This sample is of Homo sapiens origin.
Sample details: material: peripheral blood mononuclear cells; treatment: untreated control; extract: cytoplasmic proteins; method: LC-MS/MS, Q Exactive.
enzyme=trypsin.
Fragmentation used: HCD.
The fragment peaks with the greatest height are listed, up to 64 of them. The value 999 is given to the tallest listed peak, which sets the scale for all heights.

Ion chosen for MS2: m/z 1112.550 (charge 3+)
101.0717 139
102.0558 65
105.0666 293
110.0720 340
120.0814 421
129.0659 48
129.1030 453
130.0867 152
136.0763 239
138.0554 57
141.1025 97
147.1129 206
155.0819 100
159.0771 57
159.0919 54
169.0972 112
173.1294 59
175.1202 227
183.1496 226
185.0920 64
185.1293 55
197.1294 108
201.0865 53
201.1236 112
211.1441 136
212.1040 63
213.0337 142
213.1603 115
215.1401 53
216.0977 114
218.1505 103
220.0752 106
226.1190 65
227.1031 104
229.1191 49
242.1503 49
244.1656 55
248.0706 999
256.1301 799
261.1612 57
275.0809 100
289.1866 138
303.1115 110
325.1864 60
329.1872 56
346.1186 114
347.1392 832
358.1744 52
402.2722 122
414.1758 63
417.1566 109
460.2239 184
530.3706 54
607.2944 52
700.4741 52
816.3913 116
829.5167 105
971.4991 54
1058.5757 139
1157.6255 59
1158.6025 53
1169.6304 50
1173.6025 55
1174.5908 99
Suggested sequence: SC[Carbamidomethyl]VLFNC[Carbamidomethyl]AALASQIAAEQNLDNDEGLKIAAK via the M+1 peak
Match confidence: doubtful, 30%
Also possible: SC[Carbamidomethyl]VLFN[Deamidated]C[Carbamidomethyl]AALASQIAAEQNLDNDEGLKIAAK (doubtful, 20%); SC[Carbamidomethyl]VLFNC[Carbamidomethyl]AALASQIAAEQN[Deamidated]LDNDEGLKIAAK (doubtful, 15%); SC[Carbamidomethyl]VLFNC[Carbamidomethyl]AALASQ[Deamidated]IAAEQNLDNDEGLKIAAK (doubtful, 10%)
Fragment assignments, assuming the first: Imm-Q = 101.0717; Imm-E = 102.0558; Imm-F = 120.0814; y1-H2O = 129.1030; y1-NH3 = 130.0867; y1 = 147.1129; int. AS = 159.0771; int. AL = 185.1293; int. AE = 201.0865; y2-NH3 = 201.1236; int. VL = 213.1603; int. SQ = 216.0977; y2 = 218.1505; a2 = 220.0752; int. LD = 229.1191; int. QI = 242.1503; b2 = 248.0706; int. LF = 261.1612; int. NC[Carbamidomethyl] = 275.0809; y3 = 289.1866; int. C[Carbamidomethyl]AA = 303.1115; int. NC[Carbamidomethyl]A = 346.1186; b3 = 347.1392; y4 = 402.2722; int. NC[Carbamidomethyl]AA = 417.1566; b4 = 460.2239; y5 = 530.3706; b5 = 607.2944; y7 = 700.4741; y8 = 829.5167